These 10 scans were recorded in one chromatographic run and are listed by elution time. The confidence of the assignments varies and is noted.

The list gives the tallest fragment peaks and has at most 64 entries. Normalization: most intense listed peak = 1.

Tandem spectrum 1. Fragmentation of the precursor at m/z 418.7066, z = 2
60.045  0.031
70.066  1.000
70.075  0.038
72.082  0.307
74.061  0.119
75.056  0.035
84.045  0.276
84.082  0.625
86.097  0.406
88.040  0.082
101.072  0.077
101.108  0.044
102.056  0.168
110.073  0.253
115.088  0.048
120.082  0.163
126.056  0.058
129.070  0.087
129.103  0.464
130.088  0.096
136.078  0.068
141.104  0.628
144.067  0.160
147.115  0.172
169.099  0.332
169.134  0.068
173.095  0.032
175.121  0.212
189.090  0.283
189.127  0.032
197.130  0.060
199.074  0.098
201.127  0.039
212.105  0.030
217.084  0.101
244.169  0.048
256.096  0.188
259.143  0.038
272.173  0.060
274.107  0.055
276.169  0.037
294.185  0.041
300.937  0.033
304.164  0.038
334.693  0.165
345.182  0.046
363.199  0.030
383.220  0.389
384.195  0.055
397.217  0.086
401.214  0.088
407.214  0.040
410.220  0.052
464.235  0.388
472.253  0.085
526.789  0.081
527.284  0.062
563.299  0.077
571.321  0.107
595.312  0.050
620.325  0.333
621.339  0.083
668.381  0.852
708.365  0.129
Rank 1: DTGVGMTR
Estimated confidence: 0.99
PTMs: none
Molecular formula: C32H57N11O13S
Calculated mass: 835.3858 Da
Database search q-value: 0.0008
Measured neutral mass: 835.399 Da
Ions assigned:
464.235 → y4
620.325 → y6
72.082 → imm. V
189.090 → a2
175.121 → y1
256.096 → b3-18
74.061 → imm. T
217.084 → b2
199.074 → b2-18
88.040 → a1
563.299 → y5
274.107 → b3
407.214 → y3
259.143 → y2-17
276.169 → y2

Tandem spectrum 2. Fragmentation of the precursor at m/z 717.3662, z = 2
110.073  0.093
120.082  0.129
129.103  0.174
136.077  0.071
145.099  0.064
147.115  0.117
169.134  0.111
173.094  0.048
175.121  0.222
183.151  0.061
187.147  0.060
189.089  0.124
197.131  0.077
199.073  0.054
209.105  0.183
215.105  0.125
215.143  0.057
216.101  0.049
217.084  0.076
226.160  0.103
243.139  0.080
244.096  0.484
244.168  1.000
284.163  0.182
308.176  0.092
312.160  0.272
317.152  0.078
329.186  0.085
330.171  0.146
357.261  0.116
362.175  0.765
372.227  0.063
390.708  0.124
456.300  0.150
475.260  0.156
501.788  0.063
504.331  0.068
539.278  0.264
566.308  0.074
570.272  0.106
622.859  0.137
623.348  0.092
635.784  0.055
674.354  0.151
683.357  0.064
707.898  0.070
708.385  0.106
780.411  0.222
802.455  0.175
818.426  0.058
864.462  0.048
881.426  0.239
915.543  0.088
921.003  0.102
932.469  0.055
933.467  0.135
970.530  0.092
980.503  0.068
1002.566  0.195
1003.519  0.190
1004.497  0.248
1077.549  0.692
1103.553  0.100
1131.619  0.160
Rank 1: GDALPVSC[+57.0215]TISASR
Estimated confidence: 0.75
Measured neutral mass: 1432.718 Da
Ions assigned:
1077.549 → y10
244.096 → b3
539.278 → y10^2
881.426 → y8
175.121 → y1
980.503 → y9
216.101 → a3

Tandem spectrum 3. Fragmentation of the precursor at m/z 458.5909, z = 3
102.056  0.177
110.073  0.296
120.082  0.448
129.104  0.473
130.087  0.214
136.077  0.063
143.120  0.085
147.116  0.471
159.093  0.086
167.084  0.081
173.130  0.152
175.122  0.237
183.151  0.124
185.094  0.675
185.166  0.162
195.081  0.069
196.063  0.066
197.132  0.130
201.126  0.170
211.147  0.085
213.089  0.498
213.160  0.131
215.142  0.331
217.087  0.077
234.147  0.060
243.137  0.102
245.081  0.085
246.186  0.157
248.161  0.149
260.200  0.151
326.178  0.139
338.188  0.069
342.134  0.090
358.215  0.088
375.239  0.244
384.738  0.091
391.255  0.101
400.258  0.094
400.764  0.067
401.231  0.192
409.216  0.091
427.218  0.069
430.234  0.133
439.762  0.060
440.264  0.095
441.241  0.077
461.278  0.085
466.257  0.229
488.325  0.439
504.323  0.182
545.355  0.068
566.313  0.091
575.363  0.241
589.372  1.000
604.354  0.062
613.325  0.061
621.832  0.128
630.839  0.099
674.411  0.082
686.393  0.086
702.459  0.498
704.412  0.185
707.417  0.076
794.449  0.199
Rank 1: LESLHSFVAAATK
Estimated confidence: 0.90
PTMs: none
Molecular formula: C62H100N16O19
Calculated mass: 1372.7351 Da
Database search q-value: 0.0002
Measured neutral mass: 1372.751 Da
Ions assigned:
129.104 → y1-18
147.116 → y1
120.082 → imm. F
215.142 → a2
110.073 → imm. H
466.257 → y9^2
130.087 → y1-17
794.449 → y8
102.056 → imm. E
248.161 → y2
621.832 → y12-18^2
243.137 → b2
630.839 → y12^2
566.313 → y11^2
461.278 → y5
707.417 → y7
338.188 → SLH internal

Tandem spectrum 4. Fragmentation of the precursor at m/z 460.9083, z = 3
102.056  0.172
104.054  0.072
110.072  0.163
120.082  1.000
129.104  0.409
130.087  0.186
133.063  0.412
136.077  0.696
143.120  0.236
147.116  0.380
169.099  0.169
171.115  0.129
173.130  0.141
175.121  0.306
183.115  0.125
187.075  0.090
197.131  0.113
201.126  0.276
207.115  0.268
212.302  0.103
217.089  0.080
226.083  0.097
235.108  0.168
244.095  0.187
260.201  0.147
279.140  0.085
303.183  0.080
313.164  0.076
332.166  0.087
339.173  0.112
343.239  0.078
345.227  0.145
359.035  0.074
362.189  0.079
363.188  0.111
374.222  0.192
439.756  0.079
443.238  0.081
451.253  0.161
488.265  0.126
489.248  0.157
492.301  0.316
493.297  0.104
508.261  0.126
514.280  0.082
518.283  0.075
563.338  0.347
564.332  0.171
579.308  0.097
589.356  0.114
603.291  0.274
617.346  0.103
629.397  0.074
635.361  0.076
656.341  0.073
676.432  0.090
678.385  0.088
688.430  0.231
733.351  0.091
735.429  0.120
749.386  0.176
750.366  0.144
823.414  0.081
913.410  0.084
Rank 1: VTVPAYFNDAQR
Estimated confidence: 0.99
PTMs: none
Molecular formula: C62H93N17O19
Calculated mass: 1379.6834 Da
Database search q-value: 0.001
Measured neutral mass: 1379.703 Da
Ions assigned:
120.082 → imm. F
136.077 → imm. Y
175.121 → y1
201.126 → b2
603.291 → y5
374.222 → y3
489.248 → y4
750.366 → y6
173.130 → a2
183.115 → b2-18
733.351 → y6-17
332.166 → PAY internal
913.410 → y7
303.183 → y2

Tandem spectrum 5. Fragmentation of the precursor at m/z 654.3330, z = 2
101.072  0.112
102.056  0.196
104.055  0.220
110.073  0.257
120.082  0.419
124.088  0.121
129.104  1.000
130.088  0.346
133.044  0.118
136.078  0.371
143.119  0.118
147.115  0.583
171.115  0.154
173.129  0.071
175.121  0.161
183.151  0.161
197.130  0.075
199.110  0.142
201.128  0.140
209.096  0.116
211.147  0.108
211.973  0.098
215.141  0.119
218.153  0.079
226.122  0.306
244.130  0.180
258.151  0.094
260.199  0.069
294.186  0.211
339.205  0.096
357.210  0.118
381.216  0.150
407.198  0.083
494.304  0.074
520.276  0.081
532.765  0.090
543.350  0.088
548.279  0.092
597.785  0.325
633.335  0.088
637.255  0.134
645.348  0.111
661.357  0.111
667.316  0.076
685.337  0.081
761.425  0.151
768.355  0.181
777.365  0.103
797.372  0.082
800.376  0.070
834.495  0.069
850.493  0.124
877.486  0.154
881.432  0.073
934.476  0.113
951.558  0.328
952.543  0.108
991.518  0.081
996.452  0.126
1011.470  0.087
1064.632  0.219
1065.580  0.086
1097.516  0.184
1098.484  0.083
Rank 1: LPTDITEEDFK
Estimated confidence: 0.99
PTMs: none
Molecular formula: C58H90N12O22
Calculated mass: 1306.6293 Da
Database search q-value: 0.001
Measured neutral mass: 1306.651 Da
Ions assigned:
129.104 → y1-18
147.115 → y1
120.082 → imm. F
130.088 → y1-17
597.785 → y10^2
294.186 → y2
102.056 → imm. E
1097.516 → y9
768.355 → y6
183.151 → a2
996.452 → y8
211.147 → b2
881.432 → y7

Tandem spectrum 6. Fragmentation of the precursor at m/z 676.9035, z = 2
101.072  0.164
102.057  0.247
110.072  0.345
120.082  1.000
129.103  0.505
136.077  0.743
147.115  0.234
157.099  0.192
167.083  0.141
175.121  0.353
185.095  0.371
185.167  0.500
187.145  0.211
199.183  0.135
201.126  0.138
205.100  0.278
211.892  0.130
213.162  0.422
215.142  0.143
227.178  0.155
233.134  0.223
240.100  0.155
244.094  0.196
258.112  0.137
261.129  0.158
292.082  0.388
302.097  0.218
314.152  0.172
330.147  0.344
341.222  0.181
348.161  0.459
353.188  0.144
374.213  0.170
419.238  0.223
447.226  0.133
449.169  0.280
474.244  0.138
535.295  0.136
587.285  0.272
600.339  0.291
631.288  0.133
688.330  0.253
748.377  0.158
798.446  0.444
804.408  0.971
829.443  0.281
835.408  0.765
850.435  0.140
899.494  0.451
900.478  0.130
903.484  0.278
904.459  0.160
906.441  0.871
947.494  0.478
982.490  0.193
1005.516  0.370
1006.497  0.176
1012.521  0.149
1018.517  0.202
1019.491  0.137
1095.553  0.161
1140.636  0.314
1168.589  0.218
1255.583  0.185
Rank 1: LVAGITPTPLGEGK
Estimated confidence: 0.99
PTMs: none
Molecular formula: C61H105N15O19
Calculated mass: 1351.7711 Da
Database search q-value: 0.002
Measured neutral mass: 1351.792 Da
Ions assigned:
129.103 → y1-18
185.167 → a2
899.494 → y9
798.446 → y8
213.162 → b2
1140.636 → y12
600.339 → y6
102.057 → imm. E
147.115 → y1
341.222 → b4
535.295 → y11^2

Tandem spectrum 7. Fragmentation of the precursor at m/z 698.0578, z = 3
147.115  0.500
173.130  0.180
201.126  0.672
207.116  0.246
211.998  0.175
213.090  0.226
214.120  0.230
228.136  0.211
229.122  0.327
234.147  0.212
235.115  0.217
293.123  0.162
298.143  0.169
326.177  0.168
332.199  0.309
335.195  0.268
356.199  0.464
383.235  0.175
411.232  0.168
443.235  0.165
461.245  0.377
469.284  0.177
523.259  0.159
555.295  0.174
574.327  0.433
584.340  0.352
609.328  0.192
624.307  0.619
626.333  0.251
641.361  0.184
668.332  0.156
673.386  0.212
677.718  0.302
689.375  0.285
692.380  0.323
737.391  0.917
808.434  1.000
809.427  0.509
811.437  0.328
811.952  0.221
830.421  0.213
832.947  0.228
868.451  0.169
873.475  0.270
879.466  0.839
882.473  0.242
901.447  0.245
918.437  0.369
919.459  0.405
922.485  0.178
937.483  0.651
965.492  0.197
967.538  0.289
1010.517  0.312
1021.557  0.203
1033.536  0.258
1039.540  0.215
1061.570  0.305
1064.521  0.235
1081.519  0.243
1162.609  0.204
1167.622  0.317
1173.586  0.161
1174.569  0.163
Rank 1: no confident match
Measured neutral mass: 2091.152 Da

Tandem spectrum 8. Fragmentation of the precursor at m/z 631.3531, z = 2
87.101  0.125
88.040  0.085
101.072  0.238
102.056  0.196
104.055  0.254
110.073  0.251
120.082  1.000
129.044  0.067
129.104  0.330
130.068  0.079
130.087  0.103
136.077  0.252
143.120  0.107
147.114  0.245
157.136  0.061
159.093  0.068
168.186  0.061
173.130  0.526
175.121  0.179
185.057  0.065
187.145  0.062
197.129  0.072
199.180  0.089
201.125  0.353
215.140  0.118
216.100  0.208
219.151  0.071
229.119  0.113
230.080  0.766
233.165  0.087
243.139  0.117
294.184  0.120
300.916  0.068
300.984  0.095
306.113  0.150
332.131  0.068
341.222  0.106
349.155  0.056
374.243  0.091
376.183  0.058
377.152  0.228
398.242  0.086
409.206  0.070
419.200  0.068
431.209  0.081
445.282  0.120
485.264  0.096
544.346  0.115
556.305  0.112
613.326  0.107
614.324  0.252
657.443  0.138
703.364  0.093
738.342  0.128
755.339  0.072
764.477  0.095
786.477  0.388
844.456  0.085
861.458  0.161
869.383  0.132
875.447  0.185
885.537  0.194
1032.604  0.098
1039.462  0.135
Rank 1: DNFVELVANLK
Estimated confidence: 0.99
PTMs: none
Molecular formula: C57H92N14O18
Calculated mass: 1260.6714 Da
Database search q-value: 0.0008
Measured neutral mass: 1260.692 Da
Ions assigned:
120.082 → imm. F
230.080 → b2
786.477 → y7
129.104 → y1-18
147.114 → y1
377.152 → b3
102.056 → imm. E
885.537 → y8
657.443 → y6
445.282 → y4
544.346 → y5
130.087 → y1-17
1032.604 → y9
374.243 → y3
398.242 → LVAN internal
88.040 → a1
349.155 → a3

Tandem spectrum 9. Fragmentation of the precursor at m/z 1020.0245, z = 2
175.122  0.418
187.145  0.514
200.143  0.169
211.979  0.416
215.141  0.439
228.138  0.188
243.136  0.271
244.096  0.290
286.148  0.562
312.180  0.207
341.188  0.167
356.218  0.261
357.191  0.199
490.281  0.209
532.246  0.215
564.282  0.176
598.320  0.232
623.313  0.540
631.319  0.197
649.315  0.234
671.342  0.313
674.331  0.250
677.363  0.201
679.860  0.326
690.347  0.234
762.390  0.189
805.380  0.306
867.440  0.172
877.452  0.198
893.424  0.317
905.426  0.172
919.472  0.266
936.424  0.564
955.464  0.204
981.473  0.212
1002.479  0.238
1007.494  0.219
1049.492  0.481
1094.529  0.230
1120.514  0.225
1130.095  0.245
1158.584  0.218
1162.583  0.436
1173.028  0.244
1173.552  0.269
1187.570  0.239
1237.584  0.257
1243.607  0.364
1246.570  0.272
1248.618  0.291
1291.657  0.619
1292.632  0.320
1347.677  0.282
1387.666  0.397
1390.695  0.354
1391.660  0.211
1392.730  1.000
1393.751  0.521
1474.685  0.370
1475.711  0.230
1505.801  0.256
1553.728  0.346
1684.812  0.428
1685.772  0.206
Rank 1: VGEVTYVELLMDAEGK[+43.0058]SR
Estimated confidence: 0.85
PTMs: carbamylation on K16
Molecular formula: C87H143N23O31S
Calculated mass: 2038.0041 Da
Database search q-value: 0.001
Measured neutral mass: 2038.034 Da
Ions assigned:
936.424 → y8
1049.492 → y9
1162.583 → y10
175.122 → y1
1390.695 → y12
805.380 → y7
649.315 → b6
690.347 → y6
490.281 → y4
877.452 → y15^2
631.319 → b6-18

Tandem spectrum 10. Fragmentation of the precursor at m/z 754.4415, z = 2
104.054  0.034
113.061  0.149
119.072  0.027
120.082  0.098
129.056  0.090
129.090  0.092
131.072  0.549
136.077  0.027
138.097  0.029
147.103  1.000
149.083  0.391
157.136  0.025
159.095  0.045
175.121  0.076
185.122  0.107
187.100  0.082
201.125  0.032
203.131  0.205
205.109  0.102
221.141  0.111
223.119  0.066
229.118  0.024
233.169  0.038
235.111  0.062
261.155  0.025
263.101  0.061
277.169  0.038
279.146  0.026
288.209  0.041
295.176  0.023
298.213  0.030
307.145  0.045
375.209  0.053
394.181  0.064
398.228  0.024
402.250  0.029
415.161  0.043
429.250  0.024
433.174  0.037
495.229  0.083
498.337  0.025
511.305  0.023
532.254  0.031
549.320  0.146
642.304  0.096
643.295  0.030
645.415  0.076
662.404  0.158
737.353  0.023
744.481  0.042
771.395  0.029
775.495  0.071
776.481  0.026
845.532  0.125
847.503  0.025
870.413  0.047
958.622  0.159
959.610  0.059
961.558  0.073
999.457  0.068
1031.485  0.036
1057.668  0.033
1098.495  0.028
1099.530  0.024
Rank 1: DFSTVLTVFPILR
Estimated confidence: 0.98
PTMs: none
Molecular formula: C72H114N16O19
Calculated mass: 1506.8446 Da
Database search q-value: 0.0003
Measured neutral mass: 1506.868 Da
Ions assigned:
958.622 → y8
845.532 → y7
120.082 → imm. F
645.415 → y5
175.121 → y1
235.111 → a2
263.101 → b2
744.481 → y6
288.209 → y2
433.174 → b4-18
1057.668 → y9
532.254 → b5-18
498.337 → y4

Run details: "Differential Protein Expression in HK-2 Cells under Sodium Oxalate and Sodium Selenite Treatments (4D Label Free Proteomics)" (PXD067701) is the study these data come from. The sample derives from Homo sapiens. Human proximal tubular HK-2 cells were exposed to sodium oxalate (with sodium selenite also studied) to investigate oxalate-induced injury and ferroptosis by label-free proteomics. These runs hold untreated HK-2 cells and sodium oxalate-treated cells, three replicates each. Conditions of this sample: strain: HK-2; material: cells. The sample was digested using trypsin. Acquisition details: instrument Q Exactive, fragmentation HCD.